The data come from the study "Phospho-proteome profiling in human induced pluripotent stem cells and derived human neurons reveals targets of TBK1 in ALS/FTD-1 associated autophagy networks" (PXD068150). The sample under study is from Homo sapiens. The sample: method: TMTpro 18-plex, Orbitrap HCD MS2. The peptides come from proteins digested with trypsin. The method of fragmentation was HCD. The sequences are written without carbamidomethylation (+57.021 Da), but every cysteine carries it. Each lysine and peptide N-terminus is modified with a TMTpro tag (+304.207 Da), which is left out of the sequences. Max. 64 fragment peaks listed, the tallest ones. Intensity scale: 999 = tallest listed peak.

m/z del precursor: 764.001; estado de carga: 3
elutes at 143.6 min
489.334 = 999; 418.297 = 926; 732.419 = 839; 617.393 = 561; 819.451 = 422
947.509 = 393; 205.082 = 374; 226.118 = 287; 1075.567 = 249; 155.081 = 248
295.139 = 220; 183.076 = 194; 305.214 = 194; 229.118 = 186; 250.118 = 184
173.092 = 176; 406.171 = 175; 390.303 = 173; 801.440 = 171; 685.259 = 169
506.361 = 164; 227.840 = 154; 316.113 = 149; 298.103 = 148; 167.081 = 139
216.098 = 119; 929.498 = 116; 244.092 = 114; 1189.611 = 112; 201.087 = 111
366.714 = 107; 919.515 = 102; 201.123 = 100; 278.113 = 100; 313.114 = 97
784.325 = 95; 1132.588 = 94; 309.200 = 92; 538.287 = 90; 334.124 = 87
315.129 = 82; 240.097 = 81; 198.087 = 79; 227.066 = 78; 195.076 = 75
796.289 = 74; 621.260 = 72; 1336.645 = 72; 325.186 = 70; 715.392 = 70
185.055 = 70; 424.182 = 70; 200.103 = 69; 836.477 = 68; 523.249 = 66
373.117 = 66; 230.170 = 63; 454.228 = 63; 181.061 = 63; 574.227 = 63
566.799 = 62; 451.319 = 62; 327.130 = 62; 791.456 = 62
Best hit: LAQDSQQGGM[+15.9949]ES[+79.9663]PQVEAD
Confidence: 99%
Modifications: oxidation on M10 and phosphorylation on S12
Chemical formula: C83[13C]7H146N23[15N]2O40PS
Theoretical neutral mass: 2288.9793 Da
Share of listed intensity explained: 70%
Bonds covered: 12 of 17
Species: Homo sapiens
Termini: one end was not made by the enzyme
Annotated peaks:
489.334 = 999 <b2+>; 418.297 = 926 <b1+>; 732.419 = 839 <b4+>; 617.393 = 561 <b3+>; 819.451 = 422 <b5+>
947.509 = 393 <b6+>; 205.082 = 374 <y2+>; 226.118 = 287 <PQ internal>; 1075.567 = 249 <b7+>; 155.081 = 248 <?>
295.139 = 220 <?>; 183.076 = 194 <EA-H2O internal>; 305.214 = 194 <whole tag>; 229.118 = 186 <VE internal>; 250.118 = 184 <?>
173.092 = 176 <EA-CO internal>; 406.171 = 175 <?>; 390.303 = 173 <a1+>; 801.440 = 171 <b5-H2O+>; 685.259 = 169 <?>
506.361 = 164 <?>; 227.840 = 154 <?>; 316.113 = 149 <y3-H2O+>; 298.103 = 148 <?>; 167.081 = 139 <?>
216.098 = 119 <SQ internal>; 929.498 = 116 <b6-H2O+>; 244.092 = 114 <QD internal>; 1189.611 = 112 <b9+>; 201.087 = 111 <EA internal>
366.714 = 107 <?>; 919.515 = 102 <a6+>; 201.123 = 100 <VE-CO internal>; 278.113 = 100 <?>; 313.114 = 97 <?>
784.325 = 95 <?>; 1132.588 = 94 <b8+>; 309.200 = 92 <?>; 538.287 = 90 <?>; 334.124 = 87 <y3+>
315.129 = 82 <AQD internal>; 240.097 = 81 <?>; 198.087 = 79 <SQ-H2O internal>; 227.066 = 78 <?>; 195.076 = 75 <?>
796.289 = 74 <?>; 621.260 = 72 <?>; 1336.645 = 72 <b10+>; 325.186 = 70 <PQV internal>; 715.392 = 70 <b4-NH3+>
185.055 = 70 <?>; 424.182 = 70 <?>; 200.103 = 69 <AQ internal>; 836.477 = 68 <?>; 523.249 = 66 <?>
373.117 = 66 <?>; 230.170 = 63 <?>; 454.228 = 63 <PQVE internal>; 181.061 = 63 <?>; 574.227 = 63 <?>
566.799 = 62 <?>; 451.319 = 62 <?>; 327.130 = 62 <?>; 791.456 = 62 <a5+>